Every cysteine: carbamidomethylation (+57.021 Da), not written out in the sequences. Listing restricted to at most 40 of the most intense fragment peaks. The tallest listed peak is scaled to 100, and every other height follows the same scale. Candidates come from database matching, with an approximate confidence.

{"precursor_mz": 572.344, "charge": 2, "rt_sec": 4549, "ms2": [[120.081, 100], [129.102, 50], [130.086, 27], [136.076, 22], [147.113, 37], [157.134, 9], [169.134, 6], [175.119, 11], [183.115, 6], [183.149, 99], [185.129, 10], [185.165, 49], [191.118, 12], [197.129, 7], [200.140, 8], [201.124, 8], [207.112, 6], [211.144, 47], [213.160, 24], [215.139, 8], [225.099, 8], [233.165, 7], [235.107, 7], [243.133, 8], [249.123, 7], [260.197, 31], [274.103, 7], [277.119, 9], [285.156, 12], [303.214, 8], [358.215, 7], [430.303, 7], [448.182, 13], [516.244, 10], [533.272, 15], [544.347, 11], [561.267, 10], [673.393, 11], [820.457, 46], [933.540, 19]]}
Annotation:
mz,ion
147.113,y1
260.197,y2
430.303,y4
544.347,y5
673.393,y6
820.457,y7
933.540,y8
211.144,b2
129.102,y1-H2O
130.086,y1-NH3
183.149,a2
249.123,internal FE-CO
277.119,internal FE
285.156,internal NGI
358.215,internal PIF
448.182,internal FENG
120.081,imm(F)
Plausible peptides: {"LPIFENGILK": "99%"}
Chemical formula: C55H90N12O14
Backbone bonds with an ion: 7 of 9
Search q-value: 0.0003
Protein: YD repeat protein (TDE_1558, Q73MF0)
Residues: 1252-1261
Order not fixed by the main ion series: L1-P2, G7-I8

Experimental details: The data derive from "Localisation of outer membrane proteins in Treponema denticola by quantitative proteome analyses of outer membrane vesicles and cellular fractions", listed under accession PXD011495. Taxon: Treponema denticola ATCC 35405. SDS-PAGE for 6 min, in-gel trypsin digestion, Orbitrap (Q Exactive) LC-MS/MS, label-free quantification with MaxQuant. Experimental condition: strain: ATCC 35405. Digestion protease: trypsin. Precursors were fragmented using HCD; instrument: Q Exactive.